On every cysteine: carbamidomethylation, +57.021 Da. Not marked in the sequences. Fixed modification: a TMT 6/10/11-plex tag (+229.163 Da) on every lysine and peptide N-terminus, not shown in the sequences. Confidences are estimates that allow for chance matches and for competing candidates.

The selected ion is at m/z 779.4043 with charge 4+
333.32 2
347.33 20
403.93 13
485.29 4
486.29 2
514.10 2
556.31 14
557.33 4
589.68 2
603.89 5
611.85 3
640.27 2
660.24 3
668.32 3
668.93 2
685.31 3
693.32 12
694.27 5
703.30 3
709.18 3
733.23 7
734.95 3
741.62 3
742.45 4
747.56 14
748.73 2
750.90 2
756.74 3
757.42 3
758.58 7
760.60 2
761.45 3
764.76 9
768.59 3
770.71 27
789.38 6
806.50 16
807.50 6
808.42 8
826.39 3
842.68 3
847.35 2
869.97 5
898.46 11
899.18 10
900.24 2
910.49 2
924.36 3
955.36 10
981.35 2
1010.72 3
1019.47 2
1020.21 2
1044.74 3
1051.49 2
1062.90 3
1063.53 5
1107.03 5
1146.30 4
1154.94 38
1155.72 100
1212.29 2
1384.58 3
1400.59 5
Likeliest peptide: AIAAHIPSSEIGSGYFQETHPQELFR - high
PTMs: only the fixed ones
Molecular formula: C138[13C]4H213N36[15N]O42
Theoretical neutral mass: 3113.5773 Da
Error: +3.5 ppm
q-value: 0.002
Protein: Pyruvate dehydrogenase [ubiquinone] (poxB, P07003)
Protein positions: 97-122
Cleavage: one end was not made by the enzyme
Assigned peaks: 789.38 = y6; 826.39 = y13^2; 869.97 = y14^2; 898.46 = y15^2; 955.36 = y16^2; 1062.90 = y18^2; 1154.94 = y20^2; 485.29 = b3; 556.31 = b4; 693.32 = b5; 347.33 = b5^2; 806.50 = b6; 403.93 = b6^2; 764.76 = y20-18^3 or y20-17^3; 808.42 = b21^3 or y21^3; 557.33 = b4 iso1; 694.27 = b5 iso1; 807.50 = b6 iso1

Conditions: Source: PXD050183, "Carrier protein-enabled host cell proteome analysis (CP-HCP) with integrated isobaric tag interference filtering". Origin (species): Escherichia coli. The sample: strain: DH5-alpha; material: cell lysate digest; medium: LB broth. The proteins were cleaved with trypsin. Spectra were recorded on Orbitrap Fusion using CID fragmentation. MS2 resolution: low (0.5 m/z tolerance).